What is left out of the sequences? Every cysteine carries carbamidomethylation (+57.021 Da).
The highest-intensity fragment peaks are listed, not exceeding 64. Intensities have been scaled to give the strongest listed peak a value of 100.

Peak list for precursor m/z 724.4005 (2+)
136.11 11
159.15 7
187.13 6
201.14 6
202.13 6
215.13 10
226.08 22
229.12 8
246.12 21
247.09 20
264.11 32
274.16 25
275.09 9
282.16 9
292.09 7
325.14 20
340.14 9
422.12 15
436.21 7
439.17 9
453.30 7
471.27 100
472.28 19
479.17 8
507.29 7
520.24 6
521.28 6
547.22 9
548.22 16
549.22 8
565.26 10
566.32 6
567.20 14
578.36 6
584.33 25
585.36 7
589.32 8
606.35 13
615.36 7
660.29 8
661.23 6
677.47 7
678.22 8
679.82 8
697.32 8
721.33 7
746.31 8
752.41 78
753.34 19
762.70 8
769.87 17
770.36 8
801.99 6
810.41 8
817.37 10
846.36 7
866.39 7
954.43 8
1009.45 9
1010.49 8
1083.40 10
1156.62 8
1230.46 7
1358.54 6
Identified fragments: 471.27 (y4); 752.41 (y7); 264.11 (a2); 584.33 (y5); 274.16 (b2-H2O); 246.12 (y2); 472.28 (y4 isotope); 753.34 (y7 isotope); 422.12 (b3-NH3); 136.11 (Imm-Y); 565.26 (b5-H2O); 439.17 (b3); 1009.45 (y10); 479.17 (b4-NH3); 660.29 (y12²⁺); 678.22 (b6-H2O); 1156.62 (y11); 229.12 (y2-NH3); 292.09 (b2); 585.36 (y5 isotope); 453.30 (y4-H2O); 846.36 (b8-H2O)
Best candidate: QYFGSIPALPQVK, 99%
Molecular formula: C69H106N16O18; Precursor error: -0.5 ppm; Intensity explained: 54%; Backbone bonds with an ion: 7 of 12; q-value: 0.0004; Source protein: ATP phosphoribosyltransferase (hisG, Q118Q1); Residues: 39-51; Protein's organism: Trichodesmium erythraeum; Observed mass: 1446.786 Da

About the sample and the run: The origin of the sample is Trichodesmium erythraeum IMS101. The enzyme used for digestion was trypsin. MS/MS acquired on Orbitrap Fusion. Fragment tolerance: 0.5 m/z.